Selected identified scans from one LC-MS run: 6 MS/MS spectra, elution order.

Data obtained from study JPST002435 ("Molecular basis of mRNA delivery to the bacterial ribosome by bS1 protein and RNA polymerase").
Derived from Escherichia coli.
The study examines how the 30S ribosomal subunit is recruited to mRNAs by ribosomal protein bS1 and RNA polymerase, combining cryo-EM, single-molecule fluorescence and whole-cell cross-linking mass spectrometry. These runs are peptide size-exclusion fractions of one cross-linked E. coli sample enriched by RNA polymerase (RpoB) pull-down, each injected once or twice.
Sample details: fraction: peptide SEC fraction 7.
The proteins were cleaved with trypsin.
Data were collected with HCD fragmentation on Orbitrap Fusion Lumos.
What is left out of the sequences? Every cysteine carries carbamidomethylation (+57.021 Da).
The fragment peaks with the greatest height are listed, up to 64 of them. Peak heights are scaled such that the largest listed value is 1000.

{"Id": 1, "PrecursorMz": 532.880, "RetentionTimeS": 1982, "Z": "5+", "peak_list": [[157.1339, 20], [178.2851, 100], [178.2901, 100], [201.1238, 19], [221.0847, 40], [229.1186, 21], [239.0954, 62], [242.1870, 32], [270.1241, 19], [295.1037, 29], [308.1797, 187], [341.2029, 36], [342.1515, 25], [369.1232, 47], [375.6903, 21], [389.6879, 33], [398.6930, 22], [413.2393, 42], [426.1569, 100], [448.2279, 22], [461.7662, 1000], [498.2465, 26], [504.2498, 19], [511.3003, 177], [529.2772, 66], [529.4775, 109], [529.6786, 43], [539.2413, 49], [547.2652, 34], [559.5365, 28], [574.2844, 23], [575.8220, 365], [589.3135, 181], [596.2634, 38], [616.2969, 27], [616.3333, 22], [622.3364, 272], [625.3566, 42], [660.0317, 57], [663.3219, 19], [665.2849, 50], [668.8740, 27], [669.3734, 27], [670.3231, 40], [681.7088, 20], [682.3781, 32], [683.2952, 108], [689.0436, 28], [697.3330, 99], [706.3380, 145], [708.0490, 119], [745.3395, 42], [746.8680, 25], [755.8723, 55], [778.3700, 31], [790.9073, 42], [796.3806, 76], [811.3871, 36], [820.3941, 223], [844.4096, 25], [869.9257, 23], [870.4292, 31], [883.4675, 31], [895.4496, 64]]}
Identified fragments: y8++ at 413.2393; y9++ +P at 461.7662; y9+++ at 308.1797; y10++ +V at 511.3003; y10+++ at 341.2029; y11++ +E at 575.8220; y12++ +V at 625.3566; y13++ +S at 668.8740; y15++ +DE at 790.9073; y17++ +GK at 883.4675; y17+++ at 589.3135; y18+++ +V at 622.3364; y19+++ +I at 660.0317; y20+++ +S at 689.0436; y21+++ +G at 708.0490; b4 at 426.1569; b5 +L at 539.2413; b5++ at 270.1241; b6 +G at 596.2634; b7 +S at 683.2952; b7++ at 342.1515; b8 +I at 796.3806; b8++ at 398.6930; b9 +V at 895.4496; b9++ at 448.2279; b14++ at 706.3380; b15++ +V at 755.8723; b15+++ at 504.2498; b16++ +E at 820.3941; b16+++ at 547.2652; b17++ +V at 869.9257; b7-H2O at 665.2849; b8-H2O at 778.3700; b8-H2O++ at 389.6879; b14-H2O++ at 697.3330; b15-H2O++ at 746.8680; b16-H2O++ at 811.3871; precursor-H2O^5 at 529.2772; precursor-NH3^5 at 529.4775; internal-SI at 201.1238; internal-VE at 229.1186; precursor-NH3^5 13C at 529.6786; y13++ 13C at 669.3734; b17++ 13C at 870.4292
Best match: HGCALGSIVGKDESVEVPSVGGRPPR
Probability correct: 0.99
Could also be: none close
Calculated monoisotopic mass: 2659.3500 Da; Intensity explained: 85%; Bonds covered: 13 of 25; Protein's organism: Escherichia coli; Precursor neutral mass: 2659.364 Da

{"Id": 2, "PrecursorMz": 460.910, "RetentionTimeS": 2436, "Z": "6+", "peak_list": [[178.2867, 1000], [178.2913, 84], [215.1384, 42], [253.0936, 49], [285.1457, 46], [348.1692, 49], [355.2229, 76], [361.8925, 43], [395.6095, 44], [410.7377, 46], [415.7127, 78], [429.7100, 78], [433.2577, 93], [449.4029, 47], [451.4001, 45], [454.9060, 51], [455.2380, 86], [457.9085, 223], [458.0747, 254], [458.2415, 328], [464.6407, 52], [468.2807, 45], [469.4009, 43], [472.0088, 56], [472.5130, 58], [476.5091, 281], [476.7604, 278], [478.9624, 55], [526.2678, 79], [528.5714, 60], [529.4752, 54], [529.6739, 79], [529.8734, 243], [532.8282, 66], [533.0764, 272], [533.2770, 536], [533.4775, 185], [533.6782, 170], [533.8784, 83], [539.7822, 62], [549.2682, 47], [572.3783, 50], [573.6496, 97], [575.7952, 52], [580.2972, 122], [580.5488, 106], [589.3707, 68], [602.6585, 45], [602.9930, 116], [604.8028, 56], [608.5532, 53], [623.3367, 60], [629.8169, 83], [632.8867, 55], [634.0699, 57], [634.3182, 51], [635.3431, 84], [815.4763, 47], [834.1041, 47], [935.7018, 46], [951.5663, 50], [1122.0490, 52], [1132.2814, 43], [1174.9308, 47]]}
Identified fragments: y5 at 572.3783; y6++ +H at 355.2229; y8 +LE at 951.5663; y9++ +L at 532.8282; y10++ +L at 589.3707; y11++ +S at 632.8867; y15+++ at 573.6496; y16+++ +S at 602.6585; b7++ at 429.7100; b9+++ +PS at 348.1692; b14+++ at 528.5714; y7-H2O++ at 410.7377; precursor-H2O^6 at 457.9085; precursor-NH3^6 at 458.0747; precursor-NH3^6 13C at 458.2415
Best match: VKTNYDHPSAMDHSLLLEHLQALK
Probability correct: 0.90
Could also be: none close
Calculated monoisotopic mass: 2759.4065 Da; Intensity explained: 22%; Bonds covered: 9 of 23; Protein's organism: Escherichia coli; Precursor neutral mass: 2759.416 Da

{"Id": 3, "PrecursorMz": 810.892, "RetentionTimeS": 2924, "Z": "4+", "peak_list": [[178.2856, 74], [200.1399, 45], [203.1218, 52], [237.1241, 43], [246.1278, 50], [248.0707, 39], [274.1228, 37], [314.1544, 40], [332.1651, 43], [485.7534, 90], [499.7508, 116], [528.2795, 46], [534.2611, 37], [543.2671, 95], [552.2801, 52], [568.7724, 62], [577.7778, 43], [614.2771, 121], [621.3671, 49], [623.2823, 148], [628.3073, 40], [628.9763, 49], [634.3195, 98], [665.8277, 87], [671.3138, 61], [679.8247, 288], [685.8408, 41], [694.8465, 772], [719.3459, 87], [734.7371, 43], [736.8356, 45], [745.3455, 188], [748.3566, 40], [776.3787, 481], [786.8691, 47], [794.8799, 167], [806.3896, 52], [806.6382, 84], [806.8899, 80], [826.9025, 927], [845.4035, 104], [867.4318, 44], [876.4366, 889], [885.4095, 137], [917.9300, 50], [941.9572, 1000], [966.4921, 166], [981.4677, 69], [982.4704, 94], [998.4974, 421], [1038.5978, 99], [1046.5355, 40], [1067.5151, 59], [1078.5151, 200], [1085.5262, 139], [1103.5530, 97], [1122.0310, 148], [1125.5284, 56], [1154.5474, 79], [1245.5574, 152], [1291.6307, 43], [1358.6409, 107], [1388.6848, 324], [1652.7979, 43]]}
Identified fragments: y8 at 966.4921; y9 +H at 1103.5530; y9++ at 552.2801; y11 +ST at 1291.6307; y12 +P at 1388.6848; y12++ at 694.8465; y13++ +Y at 776.3787; y14 +T at 1652.7979; y14++ at 826.9025; y15++ +V at 876.4366; y16++ +M at 941.9572; y16+++ at 628.3073; y18++ +CI at 1078.5151; y18+++ at 719.3459; y19++ +S at 1122.0310; y19+++ at 748.3566; b2 +AK at 200.1399; b5 +AEQ at 528.2795; b9 at 885.4095; b10 +L at 998.4974; b10++ at 499.7508; b11 +S at 1085.5262; b11++ at 543.2671; b12 +C at 1245.5574; b12++ at 623.2823; b13 +I at 1358.6409; b13++ at 679.8247; b14++ +M at 745.3455; b15++ +V at 794.8799; b16++ +T at 845.4035; y12-H2O++ at 685.8408; y15-H2O++ at 867.4318; b10-NH3 at 981.4677; b11-H2O at 1067.5151; b11-H2O++ at 534.2611; b12-H2O++ at 614.2771; b13-NH3++ at 671.3138; b14-NH3++ at 736.8356; b17-H2O++ at 917.9300; precursor-H2O++++ at 806.3896; precursor-NH3++++ at 806.6382; internal-CI-CO at 246.1278; internal-SC at 248.0707; internal-CI at 274.1228; internal-MVT-H2O at 314.1544; internal-MVT at 332.1651; precursor-NH3++++ 13C at 806.8899
Best match: AKAEQAGDNLSCIMVTYPSTHGVYEETIR
Probability correct: 0.99
Could also be: none close
Calculated monoisotopic mass: 3239.5227 Da; Intensity explained: 88%; Bonds covered: 14 of 28; Protein's organism: Escherichia coli; Precursor neutral mass: 3239.539 Da

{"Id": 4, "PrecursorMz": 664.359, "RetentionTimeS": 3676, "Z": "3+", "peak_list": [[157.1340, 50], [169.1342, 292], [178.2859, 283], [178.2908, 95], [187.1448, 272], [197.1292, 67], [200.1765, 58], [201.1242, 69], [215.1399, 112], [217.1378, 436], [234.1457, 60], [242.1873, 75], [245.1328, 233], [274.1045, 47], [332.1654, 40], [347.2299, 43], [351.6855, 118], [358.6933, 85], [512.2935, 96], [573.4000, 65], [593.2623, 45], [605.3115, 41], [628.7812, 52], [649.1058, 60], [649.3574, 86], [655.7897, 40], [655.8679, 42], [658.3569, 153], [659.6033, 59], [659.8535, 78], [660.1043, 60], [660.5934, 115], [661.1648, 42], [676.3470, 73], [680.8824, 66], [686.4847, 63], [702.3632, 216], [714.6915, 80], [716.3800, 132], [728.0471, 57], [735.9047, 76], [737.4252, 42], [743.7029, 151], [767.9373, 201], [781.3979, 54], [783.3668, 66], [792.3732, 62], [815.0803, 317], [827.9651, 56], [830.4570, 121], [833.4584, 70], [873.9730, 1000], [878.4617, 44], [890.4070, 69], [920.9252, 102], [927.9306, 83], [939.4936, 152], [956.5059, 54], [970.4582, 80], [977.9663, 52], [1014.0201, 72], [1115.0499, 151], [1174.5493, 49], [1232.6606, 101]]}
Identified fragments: y2 +SK at 234.1457; y3 +L at 347.2299; y5 +LL at 573.4000; y6 +I at 686.4847; y11 at 1232.6606; y12++ +K at 680.8824; y13++ +I at 737.4252; y15++ +GE at 830.4570; y16++ +S at 873.9730; y17++ +M at 939.4936; b2 +LM at 245.1328; b3 +S at 332.1654; b11 at 1174.5493; a2 at 217.1378; precursor-H2O+++ at 658.3569; internal-SGE at 274.1045
Best match: LMSGEIKGDQDMILLLSK
Probability correct: 0.99
Could also be: none close
Calculated monoisotopic mass: 1990.0479 Da; Intensity explained: 36%; Bonds covered: 11 of 17; Protein's organism: Escherichia coli; Precursor neutral mass: 1990.055 Da

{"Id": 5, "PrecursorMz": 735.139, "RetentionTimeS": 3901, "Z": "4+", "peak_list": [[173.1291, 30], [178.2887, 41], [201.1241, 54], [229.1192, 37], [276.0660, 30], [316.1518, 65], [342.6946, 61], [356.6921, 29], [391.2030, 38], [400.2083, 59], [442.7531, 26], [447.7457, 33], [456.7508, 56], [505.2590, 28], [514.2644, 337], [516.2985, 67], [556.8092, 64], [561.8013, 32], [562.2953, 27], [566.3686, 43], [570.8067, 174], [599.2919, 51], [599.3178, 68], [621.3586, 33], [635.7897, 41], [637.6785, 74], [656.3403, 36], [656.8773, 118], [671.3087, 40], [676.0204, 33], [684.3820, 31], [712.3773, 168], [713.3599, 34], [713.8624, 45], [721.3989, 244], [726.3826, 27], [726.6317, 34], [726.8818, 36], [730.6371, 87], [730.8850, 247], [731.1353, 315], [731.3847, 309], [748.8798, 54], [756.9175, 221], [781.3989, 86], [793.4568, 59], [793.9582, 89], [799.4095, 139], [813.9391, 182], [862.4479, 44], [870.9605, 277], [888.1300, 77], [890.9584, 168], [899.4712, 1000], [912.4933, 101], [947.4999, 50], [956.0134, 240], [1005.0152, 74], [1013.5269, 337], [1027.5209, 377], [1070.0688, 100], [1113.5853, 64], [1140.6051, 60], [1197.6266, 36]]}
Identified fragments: y4 at 516.2985; y10++ at 621.3586; y11++ +A at 656.8773; y12++ +E at 721.3989; y13++ +A at 756.9175; y14++ +N at 813.9391; y15++ +N at 870.9605; y16++ +G at 899.4712; y17++ +L at 956.0134; y17+++ at 637.6785; y18++ +D at 1013.5269; y18+++ at 676.0204; y19++ +L at 1070.0688; y20++ +S at 1113.5853; b5 at 599.2919; b6 +I at 712.3773; b6++ at 356.6921; b7 +S at 799.4095; b7++ at 400.2083; b8 +L at 912.4933; b8++ at 456.7508; b9 +D at 1027.5209; b9++ at 514.2644; b10 +L at 1140.6051; b10++ at 570.8067; b11 +G at 1197.6266; b11++ at 599.3178; b12++ +N at 656.3403; b13++ +N at 713.3599; b14++ +A at 748.8798; y15-NH3++ at 862.4479; y16-NH3++ at 890.9584; y17-NH3++ at 947.4999; y18-NH3++ at 1005.0152; b7-H2O at 781.3989; b7-H2O++ at 391.2030; b8-H2O++ at 447.7457; b9-H2O++ at 505.2590; b10-H2O++ at 561.8013; b10-NH3++ at 562.2953; a6 at 684.3820; precursor-H2O++++ at 730.6371; precursor-NH3++++ at 730.8850; internal-IS-CO at 173.1291; internal-IS at 201.1241; internal-LD at 229.1192; internal-SLD at 316.1518; b13++ 13C at 713.8624; precursor-NH3++++ 13C at 731.1353; precursor-NH3++++ 13C2 at 731.3847
Best match: VNRDNISLDLGNNAEAVILREDMLPR
Probability correct: 0.99
Could also be: none close
Calculated monoisotopic mass: 2936.5138 Da; Intensity explained: 91%; Bonds covered: 13 of 25; Protein's organism: Escherichia coli; Precursor neutral mass: 2936.527 Da

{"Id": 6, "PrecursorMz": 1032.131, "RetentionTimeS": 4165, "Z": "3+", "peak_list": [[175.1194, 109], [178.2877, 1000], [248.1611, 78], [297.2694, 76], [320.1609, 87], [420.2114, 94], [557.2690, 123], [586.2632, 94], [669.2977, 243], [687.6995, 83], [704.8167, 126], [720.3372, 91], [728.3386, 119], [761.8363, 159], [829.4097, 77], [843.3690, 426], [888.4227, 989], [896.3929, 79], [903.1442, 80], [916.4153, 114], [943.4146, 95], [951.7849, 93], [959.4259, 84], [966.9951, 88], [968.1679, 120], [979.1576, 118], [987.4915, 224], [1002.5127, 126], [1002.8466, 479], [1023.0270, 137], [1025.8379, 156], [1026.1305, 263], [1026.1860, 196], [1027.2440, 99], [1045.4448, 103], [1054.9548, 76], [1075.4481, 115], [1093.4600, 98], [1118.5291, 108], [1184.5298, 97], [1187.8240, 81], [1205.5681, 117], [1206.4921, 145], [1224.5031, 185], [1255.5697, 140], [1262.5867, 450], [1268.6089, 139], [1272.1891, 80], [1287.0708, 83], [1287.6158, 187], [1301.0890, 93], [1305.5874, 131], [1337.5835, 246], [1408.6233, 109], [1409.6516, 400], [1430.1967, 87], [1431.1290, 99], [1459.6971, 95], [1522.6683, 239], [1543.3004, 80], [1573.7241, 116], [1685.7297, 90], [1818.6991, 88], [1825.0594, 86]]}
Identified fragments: y4 at 420.2114; y5 +H at 557.2690; y6 +Y at 720.3372; y8 +PA at 888.4227; y9 +V at 987.4915; y10 +M at 1118.5291; y11 +S at 1205.5681; y12 +G at 1262.5867; y13 +F at 1409.6516; y24++ at 1305.5874; y25+++ +H at 916.4153; y26+++ +E at 959.4259; b5 at 586.2632; b7 +AA at 728.3386; b10 +YDS at 1093.4600; b11 +M at 1224.5031; b12 +I at 1337.5835; b12++ at 669.2977; b13 +A at 1408.6233; b13++ at 704.8167; b14 +N at 1522.6683; b14++ at 761.8363; b15 +Y at 1685.7297; b15++ at 843.3690; b26++ at 1431.1290; b10-H2O at 1075.4481; b11-H2O at 1206.4921; b19-H2O++ at 1045.4448; a3 at 320.1609; precursor-H2O+++ at 1026.1305
Best match: AFEHTAAYDSMIANYFGSMVPAYHGESK
Probability correct: 0.99
Could also be: none close
Calculated monoisotopic mass: 3093.3637 Da; Intensity explained: 55%; Bonds covered: 20 of 27; Protein's organism: Escherichia coli; Precursor neutral mass: 3093.371 Da